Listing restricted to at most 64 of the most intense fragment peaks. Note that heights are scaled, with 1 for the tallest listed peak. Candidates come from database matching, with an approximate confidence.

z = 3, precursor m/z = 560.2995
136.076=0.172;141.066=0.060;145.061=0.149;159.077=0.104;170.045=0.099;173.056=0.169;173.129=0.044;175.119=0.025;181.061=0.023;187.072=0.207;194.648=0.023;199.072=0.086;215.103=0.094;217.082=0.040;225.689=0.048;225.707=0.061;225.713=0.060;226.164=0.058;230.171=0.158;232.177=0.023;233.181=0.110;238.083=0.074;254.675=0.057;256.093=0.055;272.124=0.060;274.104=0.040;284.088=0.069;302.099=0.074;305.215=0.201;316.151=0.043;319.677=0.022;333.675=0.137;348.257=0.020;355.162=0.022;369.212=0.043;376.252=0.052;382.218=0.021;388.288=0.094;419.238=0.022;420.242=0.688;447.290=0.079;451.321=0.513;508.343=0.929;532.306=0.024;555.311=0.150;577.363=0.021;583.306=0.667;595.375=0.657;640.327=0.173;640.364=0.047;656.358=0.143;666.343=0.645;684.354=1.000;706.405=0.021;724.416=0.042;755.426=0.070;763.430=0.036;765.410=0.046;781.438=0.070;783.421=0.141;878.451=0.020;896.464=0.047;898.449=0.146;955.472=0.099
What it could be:
#1 [+304.2071]-DYTVDGESGK[+304.2071]	firm, 99%
Calculated monoisotopic mass: 1677.8707 Da
Bonds covered: 9 of 9
Protein: Signal recognition particle subunit SRP68 (Srp68, A0A8I6G2B2)
Location: 430-439
Protein's organism: Rattus norvegicus
Precursor neutral mass: 1677.877 Da
Assigned peaks:
136.076 imm Y
145.061 int SG
159.077 int GE-CO
173.056 int DG
187.072 int GE
199.072 int ES-H2O
215.103 int VD
217.082 int ES
226.164 y1(2+)
254.675 y2(2+)
256.093 int GES-H2O
272.124 int VDG
274.104 int GES
284.088 int DGE-H2O
302.099 int DGE
305.215 intact tag
316.151 int TVD
382.218 y5-H2O(2+)
420.242 b1
451.321 y1
508.343 y2
555.311 a2
577.363 y3-H2O
583.306 b2
595.375 y3
656.358 a3
666.343 b3-H2O
684.354 b3
706.405 y4-H2O
724.416 y4
755.426 a4
763.430 y5-H2O
765.410 b4-H2O
781.438 y5
783.421 b4
878.451 y6-H2O
896.464 y6
898.449 b5
955.472 b6

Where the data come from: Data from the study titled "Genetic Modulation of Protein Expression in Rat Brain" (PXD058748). Organism of origin: Rattus norvegicus. Experimental condition: material: whole brain. Proteolysis was carried out with trypsin. Mass spectrometer Orbitrap Fusion, fragmentation HCD.